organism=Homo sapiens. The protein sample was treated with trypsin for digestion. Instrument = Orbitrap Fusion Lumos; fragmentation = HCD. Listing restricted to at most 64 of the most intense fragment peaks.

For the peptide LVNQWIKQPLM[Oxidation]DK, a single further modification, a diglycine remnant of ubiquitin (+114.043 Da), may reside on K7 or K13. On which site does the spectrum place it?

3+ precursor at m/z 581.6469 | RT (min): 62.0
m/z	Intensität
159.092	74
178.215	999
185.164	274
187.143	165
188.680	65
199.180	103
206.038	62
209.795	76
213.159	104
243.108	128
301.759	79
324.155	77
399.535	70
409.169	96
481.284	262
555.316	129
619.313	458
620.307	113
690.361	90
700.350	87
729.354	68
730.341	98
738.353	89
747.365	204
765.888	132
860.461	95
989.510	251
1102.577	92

The fragment evidence, y3 at 409.169, y5 at 619.313 and y6 at 747.365, agrees with K7 but not with K13. K7 carries the modification: LVNQWIK[GG]QPLM[Oxidation]DK.

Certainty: 0.99
Ion assignments: imm. W at 159.092 | a2 at 185.164 | b2 at 213.159 | int(NQ) at 243.108 | y3 at 409.169 | y5 at 619.313 | y10-NH3 2+ at 700.350 | y6-H2O at 729.354 | y6-NH3 at 730.341 | y6 at 747.365 | y11 2+ at 765.888 | y7 at 989.510 | y8 at 1102.577